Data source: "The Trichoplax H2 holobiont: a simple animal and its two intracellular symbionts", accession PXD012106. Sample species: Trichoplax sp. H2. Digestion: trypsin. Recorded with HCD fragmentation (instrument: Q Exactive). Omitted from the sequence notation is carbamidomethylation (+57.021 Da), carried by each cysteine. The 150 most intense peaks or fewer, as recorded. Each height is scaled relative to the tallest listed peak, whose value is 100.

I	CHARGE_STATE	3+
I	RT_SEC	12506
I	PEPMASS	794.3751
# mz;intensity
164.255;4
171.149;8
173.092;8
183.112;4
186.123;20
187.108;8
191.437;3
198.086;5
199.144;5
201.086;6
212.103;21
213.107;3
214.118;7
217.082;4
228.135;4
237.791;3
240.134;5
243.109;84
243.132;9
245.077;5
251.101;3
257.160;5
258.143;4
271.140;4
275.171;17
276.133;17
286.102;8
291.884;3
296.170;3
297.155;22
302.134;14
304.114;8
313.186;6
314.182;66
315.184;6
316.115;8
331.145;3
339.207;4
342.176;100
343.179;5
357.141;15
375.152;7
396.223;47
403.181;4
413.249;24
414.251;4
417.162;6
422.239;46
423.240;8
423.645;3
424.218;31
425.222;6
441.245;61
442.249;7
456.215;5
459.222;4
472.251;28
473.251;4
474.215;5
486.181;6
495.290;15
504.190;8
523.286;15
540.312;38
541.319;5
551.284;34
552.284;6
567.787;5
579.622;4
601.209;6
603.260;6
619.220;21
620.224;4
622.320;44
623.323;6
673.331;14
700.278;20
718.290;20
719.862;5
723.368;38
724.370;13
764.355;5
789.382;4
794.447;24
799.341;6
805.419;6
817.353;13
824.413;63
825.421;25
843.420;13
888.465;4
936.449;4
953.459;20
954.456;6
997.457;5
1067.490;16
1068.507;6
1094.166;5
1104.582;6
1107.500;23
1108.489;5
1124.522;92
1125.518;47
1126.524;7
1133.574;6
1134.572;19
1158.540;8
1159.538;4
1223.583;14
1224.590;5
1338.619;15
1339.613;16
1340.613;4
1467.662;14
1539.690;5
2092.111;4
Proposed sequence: GANVVVSDTAEDVGNETTAEFQK, confident, 99%
Modifications: none
Elemental formula: C99H157N27O41
Monoisotopic mass: 2380.1030 Da
Precursor mass error: +0.2 ppm
Intensity explained: 72%
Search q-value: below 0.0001
Observed mass: 2380.103 Da
Order taken from the database: G1-N3, S7-T9, Q22-K23
Interpreted peaks: 171.149 internal VV-CO, 173.092 internal TA, 186.123 internal NV-CO, 187.108 internal VS, 199.144 internal VV, 201.086 internal AE, 214.118 internal NV, 217.082 internal DT, 243.109 b3+, 245.077 internal ED, 257.160 y2-H2O+, 258.143 y2-NH3+, 271.140 internal VGN, 275.171 y2+, 276.133 internal FQ, 286.102 internal SDT-H2O, 302.134 internal VSD, 304.114 internal SDT, 313.186 internal NVV, 314.182 a4+, 315.184 a4+ 13C, 316.115 internal AED, 342.176 b4+, 343.179 b4+ 13C, 375.152 internal SDTA, 403.181 internal VSDT, 413.249 a5+, 414.251 a5+ 13C, 417.162 internal DTAE, 422.239 y3+, 423.240 y3+ 13C, 424.218 b5-NH3+, 425.222 b5-NH3+ 13C, 441.245 b5+, 442.249 b5+ 13C, 523.286 b6-NH3+, 540.312 b6+, 541.319 b6+ 13C, 551.284 y4+, 552.284 y4+ 13C, 622.320 y5+, 623.323 y5+ 13C, 723.368 y6+, 724.370 y6+ 13C, 824.413 y7+, 825.421 y7+ 13C, 843.420 b9+, 953.459 y8+, 954.456 y8+ 13C, 1067.490 y9+, 1107.500 y10-NH3+, 1124.522 y10+, 1125.518 y10+ 13C, 1126.524 y10+ 13C2, 1158.540 b12+, 1159.538 b12+ 13C, 1223.583 y11+, 1224.590 y11+ 13C, 1338.619 y12+, 1339.613 y12+ 13C, 1340.613 y12+ 13C2, 1467.662 y13+, 1539.690 b16-H2O+